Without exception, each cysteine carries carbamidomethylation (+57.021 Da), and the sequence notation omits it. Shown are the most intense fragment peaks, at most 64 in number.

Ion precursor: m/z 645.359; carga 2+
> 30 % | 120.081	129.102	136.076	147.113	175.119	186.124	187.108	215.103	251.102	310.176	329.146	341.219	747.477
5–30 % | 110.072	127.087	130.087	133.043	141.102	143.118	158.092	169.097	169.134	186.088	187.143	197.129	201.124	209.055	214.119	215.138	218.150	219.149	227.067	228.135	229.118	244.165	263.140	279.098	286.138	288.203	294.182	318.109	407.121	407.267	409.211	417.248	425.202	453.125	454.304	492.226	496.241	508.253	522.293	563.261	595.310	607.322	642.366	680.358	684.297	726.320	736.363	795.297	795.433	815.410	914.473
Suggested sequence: DVNVDPPVLPPK
Reliability: secure, 99%
Formula: C59H96N14O18
Calculated monoisotopic mass: 1288.7027 Da
Share of listed intensity explained: 40%
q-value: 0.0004
Measured neutral mass: 1288.703 Da
Order not fixed by the main ion series: D1-V2, V4-D5, P6-V8
What each peak is:
y1-18 129.102
y1-17 130.087
y1 147.113
a2 187.108
b2 215.103
y2 244.165
int. PPV 294.182
b3 329.146
y3 341.219
int. PPVL 407.267
int. VDPP 409.211
y4 454.304
y7 747.477

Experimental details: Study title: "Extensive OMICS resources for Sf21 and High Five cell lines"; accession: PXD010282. Species in the dataset: Spodoptera frugiperda and Trichoplusia ni. Experimental condition: strain: Sf21; material: cells; extract: tryptic peptides, high pH reversed-phase prefractionated; method: MaxQuant Andromeda peak list, HCD FTMS. Enzymatic digestion was performed using trypsin. Peaks come from MaxQuant's processed lists, in which most multiply charged fragments are given as 1+.